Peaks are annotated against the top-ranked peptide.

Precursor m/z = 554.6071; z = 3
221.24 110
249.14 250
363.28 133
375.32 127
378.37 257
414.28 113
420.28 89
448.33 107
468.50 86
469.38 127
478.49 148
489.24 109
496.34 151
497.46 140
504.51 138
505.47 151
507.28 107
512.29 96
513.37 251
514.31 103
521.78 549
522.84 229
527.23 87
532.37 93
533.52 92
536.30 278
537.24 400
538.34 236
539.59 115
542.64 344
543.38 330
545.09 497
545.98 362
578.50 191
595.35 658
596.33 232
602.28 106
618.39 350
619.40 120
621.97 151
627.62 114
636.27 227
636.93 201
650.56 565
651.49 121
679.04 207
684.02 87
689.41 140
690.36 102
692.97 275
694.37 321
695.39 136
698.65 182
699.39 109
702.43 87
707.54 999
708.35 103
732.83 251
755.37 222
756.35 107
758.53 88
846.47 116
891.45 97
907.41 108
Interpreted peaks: 249.14 -> b2, 363.28 -> b3, 420.28 -> b4, 448.33 -> y4, 478.49 -> y9++, 489.24 -> b5-H2O, 507.28 -> b5, 521.78 -> y10++, 543.38 -> y5-H2O, 578.50 -> y11++, 602.28 -> b6-H2O, 618.39 -> y6, 619.40 -> y6 isotope, 621.97 -> y12++, 636.27 -> b13++, 650.56 -> y13++, 689.41 -> b7-H2O, 692.97 -> b14++, 707.54 -> y14++, 755.37 -> y7, 756.35 -> y7 isotope, 758.53 -> b15++, 907.41 -> b9
Proposed peptide: [Gln->pyro-Glu]-QHNGSISAEHGIGLMK - very high
Modified residues: cyclisation to pyroglutamate on the N-terminus
Chemical formula: C70H112N22O23S
Matched intensity: 42%
Cleavages seen: 12 of 15
Protein match: FAD-binding PCMH-type domain-containing protein (CHLRE_08g370550v5, A0A2K3DH85)
Location: 543-558
Order not fixed by the main ion series: Q1-H2, A8-E9, G11-I12

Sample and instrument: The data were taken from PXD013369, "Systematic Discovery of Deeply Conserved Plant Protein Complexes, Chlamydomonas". This sample is of Chlamydomonas reinhardtii origin. Conditions of this sample: run type: fraction series; material: whole cells; fraction: 50. Digestion protease: trypsin. Dissociation method: CID. Fragment m/z values are accurate only to about 0.5.